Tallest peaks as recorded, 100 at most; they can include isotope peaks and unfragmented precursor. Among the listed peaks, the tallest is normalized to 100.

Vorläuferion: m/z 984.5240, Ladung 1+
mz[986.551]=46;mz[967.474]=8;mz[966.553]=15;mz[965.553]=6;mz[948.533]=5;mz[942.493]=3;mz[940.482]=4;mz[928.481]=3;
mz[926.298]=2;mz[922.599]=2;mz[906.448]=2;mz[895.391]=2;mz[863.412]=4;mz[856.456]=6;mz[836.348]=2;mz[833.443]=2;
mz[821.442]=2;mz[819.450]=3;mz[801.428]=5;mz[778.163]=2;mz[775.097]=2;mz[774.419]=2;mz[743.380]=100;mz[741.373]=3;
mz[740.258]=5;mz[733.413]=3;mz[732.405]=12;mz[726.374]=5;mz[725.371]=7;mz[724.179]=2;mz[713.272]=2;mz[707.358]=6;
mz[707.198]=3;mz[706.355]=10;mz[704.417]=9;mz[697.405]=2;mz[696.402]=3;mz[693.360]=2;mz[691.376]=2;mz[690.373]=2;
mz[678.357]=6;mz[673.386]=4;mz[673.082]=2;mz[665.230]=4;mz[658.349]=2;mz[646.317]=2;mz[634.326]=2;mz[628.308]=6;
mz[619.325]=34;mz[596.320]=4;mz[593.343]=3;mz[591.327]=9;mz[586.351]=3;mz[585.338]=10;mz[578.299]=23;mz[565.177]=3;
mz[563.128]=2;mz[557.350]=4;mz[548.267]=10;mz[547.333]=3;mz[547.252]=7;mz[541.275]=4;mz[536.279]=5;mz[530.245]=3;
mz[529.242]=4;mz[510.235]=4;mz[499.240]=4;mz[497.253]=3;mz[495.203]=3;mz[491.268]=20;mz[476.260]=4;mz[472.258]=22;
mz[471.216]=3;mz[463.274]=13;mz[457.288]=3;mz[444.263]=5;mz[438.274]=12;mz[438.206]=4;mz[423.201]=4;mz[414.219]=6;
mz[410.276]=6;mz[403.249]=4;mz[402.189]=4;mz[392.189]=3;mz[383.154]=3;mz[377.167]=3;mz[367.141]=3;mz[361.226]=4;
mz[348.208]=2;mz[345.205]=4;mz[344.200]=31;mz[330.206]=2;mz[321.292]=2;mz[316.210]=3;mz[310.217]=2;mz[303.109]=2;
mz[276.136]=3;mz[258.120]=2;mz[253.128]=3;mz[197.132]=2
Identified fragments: y2 = 253.128, internal IPV = 310.217, internal PVF = 344.200, internal PVF isotope = 345.205, a5 = 410.276, b5 = 438.274, internal PVFF = 491.268, y4-H2O = 529.242, y4 = 547.252, a6 = 557.350, internal PVFFS = 578.299, b6 = 585.338, b6 isotope = 586.351, y5-H2O = 628.308, y5 = 646.317, a7 = 704.417, y6-H2O = 725.371, y6-H2O isotope = 726.374, b7 = 732.405, b7 isotope = 733.413, y6 = 743.380, b8-H2O = 801.428, b8 = 819.450, y7 = 856.456, p-NH3 = 967.474
Peptide call: GAIPVFFSF - 99%
Mods: none; Formula: C51H69N9O11; Calculated mass: 983.5117 Da; Precursor mass error: +5.1 ppm; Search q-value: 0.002; Source protein: Solute carrier family 35 member F5 (SLC35F5, Q8WV83); Protein positions: 457-465; Neutral mass: 983.517 Da; Order taken from the database: G1-A2

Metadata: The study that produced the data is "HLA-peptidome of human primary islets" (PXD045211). The sample originates from Homo sapiens. Protease digestion: not performed. Instrument of acquisition: timsTOF SCP.